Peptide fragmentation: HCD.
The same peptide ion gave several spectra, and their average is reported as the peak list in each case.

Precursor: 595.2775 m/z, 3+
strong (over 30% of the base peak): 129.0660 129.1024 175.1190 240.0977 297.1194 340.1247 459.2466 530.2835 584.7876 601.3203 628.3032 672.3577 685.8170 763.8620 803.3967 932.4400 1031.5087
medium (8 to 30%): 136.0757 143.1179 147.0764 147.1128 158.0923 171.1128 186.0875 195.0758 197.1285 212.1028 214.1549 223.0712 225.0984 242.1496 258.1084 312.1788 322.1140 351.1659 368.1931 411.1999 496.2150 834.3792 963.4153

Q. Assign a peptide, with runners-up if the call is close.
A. EQGVN[Deamidated]SHVEMAAAFHR (firm)

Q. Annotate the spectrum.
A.
158.0923,y1-NH3+
175.1190,y1+
186.0875,int(QG)
225.0984,int(SH)
240.0977,b2-H2O+
258.1084,b2+
297.1194,b3-H2O+
312.1788,y2+
322.1140,int(N[Deamidated]SH-H2O)
340.1247,int(N[Deamidated]SH)
459.2466,y3+
530.2835,y4+
584.7876,y10++
601.3203,y5+
628.3032,y11++
672.3577,y6+
685.8170,y12++
763.8620,y14++
803.3967,y7+
834.3792,b8-H2O+
932.4400,y8+
963.4153,b9-H2O+
1031.5087,y9+

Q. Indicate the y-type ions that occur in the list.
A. y1, y2, y3, y4, y5, y6, y7, y8, y9, y10, y11, y12 and y14.